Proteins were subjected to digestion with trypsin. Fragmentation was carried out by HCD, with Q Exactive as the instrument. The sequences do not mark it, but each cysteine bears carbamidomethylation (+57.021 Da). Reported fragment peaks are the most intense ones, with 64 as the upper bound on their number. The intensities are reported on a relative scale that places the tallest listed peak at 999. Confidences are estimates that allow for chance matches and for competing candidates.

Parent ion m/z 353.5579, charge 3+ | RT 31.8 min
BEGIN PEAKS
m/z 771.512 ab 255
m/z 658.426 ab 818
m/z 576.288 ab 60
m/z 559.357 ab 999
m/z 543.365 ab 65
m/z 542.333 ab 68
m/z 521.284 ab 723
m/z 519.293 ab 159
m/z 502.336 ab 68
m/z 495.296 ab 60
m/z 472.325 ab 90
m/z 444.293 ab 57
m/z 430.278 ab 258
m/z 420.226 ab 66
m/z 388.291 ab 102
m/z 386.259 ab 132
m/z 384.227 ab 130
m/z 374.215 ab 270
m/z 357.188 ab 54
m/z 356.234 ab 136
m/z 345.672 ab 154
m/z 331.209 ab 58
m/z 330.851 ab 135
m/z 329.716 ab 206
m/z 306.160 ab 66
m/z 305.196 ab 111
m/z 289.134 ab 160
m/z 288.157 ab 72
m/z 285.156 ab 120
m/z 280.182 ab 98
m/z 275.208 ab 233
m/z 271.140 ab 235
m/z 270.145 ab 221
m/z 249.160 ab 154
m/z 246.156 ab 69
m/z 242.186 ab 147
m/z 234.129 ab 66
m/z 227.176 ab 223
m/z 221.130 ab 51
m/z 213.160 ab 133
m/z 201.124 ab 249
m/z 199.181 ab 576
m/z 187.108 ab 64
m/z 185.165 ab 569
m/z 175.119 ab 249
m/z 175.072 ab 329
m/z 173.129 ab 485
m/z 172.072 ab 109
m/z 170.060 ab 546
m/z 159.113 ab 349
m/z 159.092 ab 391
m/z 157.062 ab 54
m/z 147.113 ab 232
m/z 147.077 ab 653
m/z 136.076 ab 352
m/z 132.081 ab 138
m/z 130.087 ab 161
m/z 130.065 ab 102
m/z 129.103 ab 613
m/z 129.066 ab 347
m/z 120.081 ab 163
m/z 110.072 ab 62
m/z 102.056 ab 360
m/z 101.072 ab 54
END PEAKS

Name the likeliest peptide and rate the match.
SSLLVGNLKK (0.99)

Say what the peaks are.
y1-H2O+ 129.103; y1-NH3+ 130.087; a2+ 147.077; y1+ 147.113; b2-H2O+ 157.062; b2+ 175.072; b3-H2O+ 270.145; int VGN 271.140; y2+ 275.208; y5++ 280.182; int GNL 285.156; b3+ 288.157; y6++ 329.716; int LVGN 384.227; y7++ 386.259; y3+ 388.291; y4+ 502.336; y5-NH3+ 542.333; y5+ 559.357; y6+ 658.426; y7+ 771.512